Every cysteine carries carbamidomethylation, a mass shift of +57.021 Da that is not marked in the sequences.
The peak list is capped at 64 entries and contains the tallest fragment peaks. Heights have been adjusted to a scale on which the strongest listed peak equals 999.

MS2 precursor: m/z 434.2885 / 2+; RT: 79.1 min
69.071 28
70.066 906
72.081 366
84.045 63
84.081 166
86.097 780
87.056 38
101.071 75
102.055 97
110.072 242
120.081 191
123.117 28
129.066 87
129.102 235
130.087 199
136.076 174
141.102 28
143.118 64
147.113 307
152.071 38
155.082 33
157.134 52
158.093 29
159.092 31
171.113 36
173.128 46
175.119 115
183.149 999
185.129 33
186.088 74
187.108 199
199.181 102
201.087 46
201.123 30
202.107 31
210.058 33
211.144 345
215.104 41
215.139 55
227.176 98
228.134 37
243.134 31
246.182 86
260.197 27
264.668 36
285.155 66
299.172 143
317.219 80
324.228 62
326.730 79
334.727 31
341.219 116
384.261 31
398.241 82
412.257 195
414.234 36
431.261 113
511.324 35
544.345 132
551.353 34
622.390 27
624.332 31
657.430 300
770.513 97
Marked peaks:
183.15 a2
70.07 imm. P
86.10 imm. L/I
72.08 imm. V
211.14 b2
147.11 y1
657.43 y6
129.10 y1-H2O
130.09 y1-NH3
412.26 internal IINA
84.08 imm. K-NH3
299.17 internal INA
544.35 y5
341.22 internal IIN
431.26 y4
199.18 internal II-CO
227.18 internal II
770.51 y7
246.18 y2
398.24 internal INAV
317.22 y3
186.09 internal NA
285.16 internal NAV
143.12 internal AV-CO
324.23 b3
87.06 imm. N
228.13 internal IN
171.11 internal AV
414.23 y4-NH3
551.35 b5
158.09 internal NA-CO
622.39 b6
Candidate sequences:
#1 PIIINAVK (confidence 0.99)
PTMs: none | Chemical formula: C41H74N10O10 | Monoisotopic mass: 866.5589 Da | Mass error: +4.0 ppm | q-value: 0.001 | Species: Caenorhabditis elegans | Precursor neutral mass: 866.562 Da | Residues the ladder does not order: none

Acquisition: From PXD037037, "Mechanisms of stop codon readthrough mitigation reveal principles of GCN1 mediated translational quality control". The study covers Caenorhabditis elegans and Homo sapiens. enzyme=trypsin. Spectra were recorded on Q Exactive HF using HCD fragmentation.